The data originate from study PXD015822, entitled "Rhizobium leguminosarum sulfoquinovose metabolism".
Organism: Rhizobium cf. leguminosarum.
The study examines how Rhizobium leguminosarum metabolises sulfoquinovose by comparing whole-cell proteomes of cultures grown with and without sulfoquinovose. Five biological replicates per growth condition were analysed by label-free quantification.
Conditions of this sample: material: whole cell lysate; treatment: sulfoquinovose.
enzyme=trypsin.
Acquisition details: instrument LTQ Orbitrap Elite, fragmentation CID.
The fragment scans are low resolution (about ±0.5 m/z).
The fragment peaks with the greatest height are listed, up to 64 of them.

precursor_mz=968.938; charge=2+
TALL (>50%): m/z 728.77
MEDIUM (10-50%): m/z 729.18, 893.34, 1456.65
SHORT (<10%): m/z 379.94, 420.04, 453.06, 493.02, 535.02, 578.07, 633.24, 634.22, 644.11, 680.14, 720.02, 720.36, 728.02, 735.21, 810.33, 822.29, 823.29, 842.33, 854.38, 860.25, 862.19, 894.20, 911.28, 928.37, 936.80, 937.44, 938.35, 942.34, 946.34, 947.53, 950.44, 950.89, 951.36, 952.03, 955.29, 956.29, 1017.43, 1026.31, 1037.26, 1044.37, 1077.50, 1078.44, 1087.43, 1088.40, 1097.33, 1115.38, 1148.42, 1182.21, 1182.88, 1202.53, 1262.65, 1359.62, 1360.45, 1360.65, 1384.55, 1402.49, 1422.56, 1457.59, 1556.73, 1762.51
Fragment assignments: 420.04 y(3); 535.02 y(4); 735.21 y(6); 822.29 y(7); 893.34 y(8); 1077.50 y(10); 1148.42 y(11); 1359.62 y(13); 1456.65 y(14); 728.77 y(14)^2; 810.33 y(15)^2; 860.25 b(8); 1044.37 b(10); 1115.38 b(11); 1202.53 b(12); 946.34 y(9)-H2O; 955.29 b(9)-H2O; 956.29 b(9)-NH3; 1026.31 b(10)-H2O; 1384.55 b(14)-H2O; 453.06 a(4); 1087.43 a(11); 823.29 y(7)+i; 894.20 y(8)+i; 947.53 y(9)-H2O+i; 1078.44 y(10)+i; 1360.45 y(13)+i; 1457.59 y(14)+i
Hits:
* DSDYPPNAIAASTVDNMR [99%]
Theoretical neutral mass: 1935.8633 Da
Explained intensity: 70%
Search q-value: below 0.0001
Protein: Extracellular solute-binding protein (HLI17_18545, A0A7Y2R6H9)
Location: 116-133
Observed mass: 1935.861 Da
Order taken from the database: D1-D3, P6-N7, I9-A10, T13-V14, N16-R18